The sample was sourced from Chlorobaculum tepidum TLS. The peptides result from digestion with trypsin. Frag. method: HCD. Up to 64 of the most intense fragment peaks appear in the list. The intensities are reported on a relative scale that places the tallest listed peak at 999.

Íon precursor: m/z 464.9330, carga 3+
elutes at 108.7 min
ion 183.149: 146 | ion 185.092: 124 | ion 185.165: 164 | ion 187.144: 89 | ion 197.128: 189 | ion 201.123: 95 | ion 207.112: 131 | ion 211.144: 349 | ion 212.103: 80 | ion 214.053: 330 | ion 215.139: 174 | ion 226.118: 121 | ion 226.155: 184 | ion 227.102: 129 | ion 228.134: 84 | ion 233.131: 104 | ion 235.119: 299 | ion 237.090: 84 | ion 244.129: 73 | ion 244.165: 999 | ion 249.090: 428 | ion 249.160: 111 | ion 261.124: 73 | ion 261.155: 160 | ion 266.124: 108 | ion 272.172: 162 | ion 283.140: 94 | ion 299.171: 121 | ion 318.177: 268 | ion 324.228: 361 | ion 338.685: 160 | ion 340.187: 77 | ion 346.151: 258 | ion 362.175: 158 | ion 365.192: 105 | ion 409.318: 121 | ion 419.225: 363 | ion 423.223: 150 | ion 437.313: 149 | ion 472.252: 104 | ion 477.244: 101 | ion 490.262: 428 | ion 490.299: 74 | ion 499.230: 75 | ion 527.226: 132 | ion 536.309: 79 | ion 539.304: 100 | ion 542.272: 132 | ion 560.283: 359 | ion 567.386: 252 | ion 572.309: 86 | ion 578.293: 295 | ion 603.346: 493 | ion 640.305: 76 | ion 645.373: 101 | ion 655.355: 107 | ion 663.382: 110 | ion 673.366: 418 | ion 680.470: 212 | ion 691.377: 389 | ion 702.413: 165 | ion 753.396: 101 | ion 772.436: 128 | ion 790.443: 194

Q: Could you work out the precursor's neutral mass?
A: The m/z less the proton mass (1.00728), all multiplied by 3, is 1391.777 Da.

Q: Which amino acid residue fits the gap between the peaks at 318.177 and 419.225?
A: The gap equals 101.048 and corresponds to threonine (T), which has a residue mass of 101.048.

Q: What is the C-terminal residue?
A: The residue is lysine (K).

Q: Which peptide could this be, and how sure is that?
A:
* HPEITIVLATGNK	very strong

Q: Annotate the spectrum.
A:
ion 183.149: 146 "?" | ion 185.092: 124 "?" | ion 185.165: 164 "?" | ion 187.144: 89 "?" | ion 197.128: 189 "?" | ion 201.123: 95 "?" | ion 207.112: 131 "?" | ion 211.144: 349 "?" | ion 212.103: 80 "?" | ion 214.053: 330 "?" | ion 215.139: 174 "?" | ion 226.118: 121 "?" | ion 226.155: 184 "?" | ion 227.102: 129 "?" | ion 228.134: 84 "?" | ion 233.131: 104 "?" | ion 235.119: 299 "b2" | ion 237.090: 84 "?" | ion 244.129: 73 "y2-NH3" | ion 244.165: 999 "?" | ion 249.090: 428 "?" | ion 249.160: 111 "?" | ion 261.124: 73 "?" | ion 261.155: 160 "y2" | ion 266.124: 108 "?" | ion 272.172: 162 "?" | ion 283.140: 94 "?" | ion 299.171: 121 "?" | ion 318.177: 268 "y3" | ion 324.228: 361 "?" | ion 338.685: 160 "?" | ion 340.187: 77 "internal PEI" | ion 346.151: 258 "b3-H2O" | ion 362.175: 158 "?" | ion 365.192: 105 "?" | ion 409.318: 121 "?" | ion 419.225: 363 "y4" | ion 423.223: 150 "?" | ion 437.313: 149 "?" | ion 472.252: 104 "y5-H2O" | ion 477.244: 101 "b4" | ion 490.262: 428 "y5" | ion 490.299: 74 "?" | ion 499.230: 75 "?" | ion 527.226: 132 "?" | ion 536.309: 79 "?" | ion 539.304: 100 "?" | ion 542.272: 132 "?" | ion 560.283: 359 "b5-H2O" | ion 567.386: 252 "?" | ion 572.309: 86 "?" | ion 578.293: 295 "b5" | ion 603.346: 493 "y6" | ion 640.305: 76 "?" | ion 645.373: 101 "?" | ion 655.355: 107 "?" | ion 663.382: 110 "a6" | ion 673.366: 418 "b6-H2O" | ion 680.470: 212 "?" | ion 691.377: 389 "b6" | ion 702.413: 165 "y7" | ion 753.396: 101 "?" | ion 772.436: 128 "b7-H2O" | ion 790.443: 194 "b7"
Another precursor seems to contribute: TM(ox)LPLIPK, charge 2, m/z 464.78; its peaks: y2 244.165, b2 249.090, b3 362.175, y5 567.386, b5 572.309, y6 680.470